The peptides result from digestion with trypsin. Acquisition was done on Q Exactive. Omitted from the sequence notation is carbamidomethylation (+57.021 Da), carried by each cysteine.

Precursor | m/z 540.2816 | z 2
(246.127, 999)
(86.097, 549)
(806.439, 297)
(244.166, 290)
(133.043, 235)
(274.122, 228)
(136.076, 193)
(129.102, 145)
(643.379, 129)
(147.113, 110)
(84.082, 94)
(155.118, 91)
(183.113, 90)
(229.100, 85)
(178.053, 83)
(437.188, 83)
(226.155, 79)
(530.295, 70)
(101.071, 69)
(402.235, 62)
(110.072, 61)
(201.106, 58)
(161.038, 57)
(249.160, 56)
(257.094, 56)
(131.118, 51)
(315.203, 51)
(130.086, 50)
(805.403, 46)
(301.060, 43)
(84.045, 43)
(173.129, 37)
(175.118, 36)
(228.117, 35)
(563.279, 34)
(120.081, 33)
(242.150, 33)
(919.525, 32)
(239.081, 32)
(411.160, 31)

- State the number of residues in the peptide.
  Number of residues: 9.

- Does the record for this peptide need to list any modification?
  No, nothing to report.

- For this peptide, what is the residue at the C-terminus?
  K, lysine.

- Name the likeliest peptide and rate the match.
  {"CLYLQSAPK": "99%"}

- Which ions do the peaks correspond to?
  y1 147.11; y2 244.17; y3 315.20; y4 402.24; y5 530.30; y6 643.38; y7 806.44; y8 919.53; b2 274.12; b3 437.19; y1-H2O 129.10; y1-NH3 130.09; y2-H2O 226.16; a1 133.04; a2 246.13; internal-LQ 242.15; imm Q-NH3 84.05; imm K-NH3 84.08; imm L/I 86.10; imm Q 101.07; imm Y 136.08